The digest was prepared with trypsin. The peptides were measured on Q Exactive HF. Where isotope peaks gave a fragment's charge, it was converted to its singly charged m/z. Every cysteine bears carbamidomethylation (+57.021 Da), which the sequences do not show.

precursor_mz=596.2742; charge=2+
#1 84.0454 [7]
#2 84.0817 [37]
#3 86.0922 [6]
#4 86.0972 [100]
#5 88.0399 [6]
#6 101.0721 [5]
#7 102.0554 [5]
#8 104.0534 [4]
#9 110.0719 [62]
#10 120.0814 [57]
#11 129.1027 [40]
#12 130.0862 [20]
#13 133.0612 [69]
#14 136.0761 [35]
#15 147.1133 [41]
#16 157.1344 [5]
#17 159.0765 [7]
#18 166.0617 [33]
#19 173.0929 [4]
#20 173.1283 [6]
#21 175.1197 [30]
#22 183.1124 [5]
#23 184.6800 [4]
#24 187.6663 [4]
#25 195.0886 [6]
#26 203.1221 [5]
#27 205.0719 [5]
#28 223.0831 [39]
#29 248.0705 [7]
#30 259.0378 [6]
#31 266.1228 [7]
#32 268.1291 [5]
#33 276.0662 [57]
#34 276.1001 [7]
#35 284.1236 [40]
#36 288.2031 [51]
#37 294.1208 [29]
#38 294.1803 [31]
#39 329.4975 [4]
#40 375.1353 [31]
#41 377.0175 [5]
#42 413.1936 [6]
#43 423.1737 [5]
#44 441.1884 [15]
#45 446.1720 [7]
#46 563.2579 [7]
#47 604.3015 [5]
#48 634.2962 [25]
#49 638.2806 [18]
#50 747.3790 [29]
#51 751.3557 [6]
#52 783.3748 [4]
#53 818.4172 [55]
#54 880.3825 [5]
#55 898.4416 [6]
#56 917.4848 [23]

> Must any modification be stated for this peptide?
Yes, it has formylation on the N-terminus.

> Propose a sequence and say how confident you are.
[+27.9949]-HGAFIGGDDFK (prob. 85%)

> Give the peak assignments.
84.0817 → imm(K-17)
86.0972 → imm(L/I)
88.0399 → imm(D)
110.0719 → imm(H)
120.0814 → imm(F)
129.1027 → y1-18
130.0862 → y1-17
147.1133 → y1
166.0617 → b1
195.0886 → a2
205.0719 → b2-18
223.0831 → b2
266.1228 → a3
294.1208 → b3
294.1803 → y2
413.1936 → a4
441.1884 → b4
638.2806 → y6
898.4416 → y8

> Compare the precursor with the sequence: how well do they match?
The calculated m/z is 596.2751, so the error is -1.5 ppm.

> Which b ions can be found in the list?
b1, b2, b3 and b4.